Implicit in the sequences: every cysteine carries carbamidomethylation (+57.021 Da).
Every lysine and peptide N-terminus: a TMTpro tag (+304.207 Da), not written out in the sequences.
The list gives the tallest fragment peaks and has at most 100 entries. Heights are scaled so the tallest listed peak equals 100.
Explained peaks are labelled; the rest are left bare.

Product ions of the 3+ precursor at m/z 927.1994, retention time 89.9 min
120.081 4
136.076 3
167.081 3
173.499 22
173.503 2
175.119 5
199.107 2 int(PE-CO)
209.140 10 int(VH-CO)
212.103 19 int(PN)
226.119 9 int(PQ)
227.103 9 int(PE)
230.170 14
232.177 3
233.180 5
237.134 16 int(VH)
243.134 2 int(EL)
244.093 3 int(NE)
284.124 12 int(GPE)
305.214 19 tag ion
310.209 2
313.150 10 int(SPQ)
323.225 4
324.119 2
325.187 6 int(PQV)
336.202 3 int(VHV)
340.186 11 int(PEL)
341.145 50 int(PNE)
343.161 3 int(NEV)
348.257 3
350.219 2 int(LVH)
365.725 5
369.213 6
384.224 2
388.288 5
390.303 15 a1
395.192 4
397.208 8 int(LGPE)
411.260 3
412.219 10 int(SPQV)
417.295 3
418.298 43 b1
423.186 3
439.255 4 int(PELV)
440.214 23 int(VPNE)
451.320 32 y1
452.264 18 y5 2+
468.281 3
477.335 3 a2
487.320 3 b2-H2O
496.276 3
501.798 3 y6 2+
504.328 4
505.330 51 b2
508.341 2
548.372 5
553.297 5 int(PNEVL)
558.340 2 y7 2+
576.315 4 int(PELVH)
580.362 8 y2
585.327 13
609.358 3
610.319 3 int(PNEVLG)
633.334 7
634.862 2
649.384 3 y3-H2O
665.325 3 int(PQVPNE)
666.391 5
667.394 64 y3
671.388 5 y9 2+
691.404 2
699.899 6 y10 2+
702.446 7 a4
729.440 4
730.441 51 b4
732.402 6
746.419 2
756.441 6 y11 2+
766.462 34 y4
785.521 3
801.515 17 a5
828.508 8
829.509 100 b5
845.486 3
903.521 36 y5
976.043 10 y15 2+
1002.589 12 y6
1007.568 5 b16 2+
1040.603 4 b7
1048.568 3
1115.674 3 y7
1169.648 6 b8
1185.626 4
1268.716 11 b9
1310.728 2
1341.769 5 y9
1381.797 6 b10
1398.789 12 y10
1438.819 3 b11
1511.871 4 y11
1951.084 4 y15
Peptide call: ISPQVPNEVLGPELVHVSEK (confidence 99%)
Calculated monoisotopic mass: 2778.5777 Da
Bond coverage: 16 of 19
From protein: Disks large homolog 1 (Dlg1, Q62696)

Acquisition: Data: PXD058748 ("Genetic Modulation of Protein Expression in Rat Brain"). Taxon: Rattus norvegicus. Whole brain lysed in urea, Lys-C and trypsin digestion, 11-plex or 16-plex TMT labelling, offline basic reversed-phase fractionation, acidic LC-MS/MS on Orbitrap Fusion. Recorded for this sample: material: whole brain. Proteolytic enzyme: trypsin. Precursors were fragmented using HCD; instrument: Orbitrap Fusion.